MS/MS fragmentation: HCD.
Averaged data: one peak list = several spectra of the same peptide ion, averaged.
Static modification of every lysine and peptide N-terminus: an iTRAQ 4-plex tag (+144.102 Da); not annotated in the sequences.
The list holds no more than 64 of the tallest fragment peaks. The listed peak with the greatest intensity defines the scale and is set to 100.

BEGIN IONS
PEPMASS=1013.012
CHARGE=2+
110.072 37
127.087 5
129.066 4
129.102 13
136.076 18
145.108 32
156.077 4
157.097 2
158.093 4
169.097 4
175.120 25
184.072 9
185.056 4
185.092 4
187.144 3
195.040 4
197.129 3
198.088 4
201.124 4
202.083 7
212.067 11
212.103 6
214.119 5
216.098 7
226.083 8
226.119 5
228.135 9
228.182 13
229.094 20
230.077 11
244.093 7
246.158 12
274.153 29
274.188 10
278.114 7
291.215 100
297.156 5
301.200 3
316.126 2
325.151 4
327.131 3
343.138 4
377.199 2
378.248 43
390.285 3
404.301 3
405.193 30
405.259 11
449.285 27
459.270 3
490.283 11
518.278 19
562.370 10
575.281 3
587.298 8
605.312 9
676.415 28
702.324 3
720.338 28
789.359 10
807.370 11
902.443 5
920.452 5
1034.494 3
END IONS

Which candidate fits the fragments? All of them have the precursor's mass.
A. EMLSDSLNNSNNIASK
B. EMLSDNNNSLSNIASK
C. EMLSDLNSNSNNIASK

EMLSDSLNNSNNIASK, labeled A.

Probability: 0.99
Fragment matches: 291.215 -> y1 | 378.248 -> y2 | 449.285 -> y3 | 562.370 -> y4 | 676.415 -> y5 | 274.153 -> b1 | 405.193 -> b2 | 518.278 -> b3 | 605.312 -> b4 | 720.338 -> b5 | 807.370 -> b6 | 920.452 -> b7 | 1034.494 -> b8 | 274.188 -> y1-NH3 | 587.298 -> b4-H2O | 702.324 -> b5-H2O | 789.359 -> b6-H2O | 902.443 -> b7-H2O | 246.158 -> a1 | 377.199 -> a2 | 490.283 -> a3 | 184.072 -> internal-NS-H2O | 201.124 -> internal-LS | 202.083 -> internal-NS | 228.135 -> internal-LN | 229.094 -> internal-NN | 316.126 -> internal-NNS | 145.108 -> cleaved tag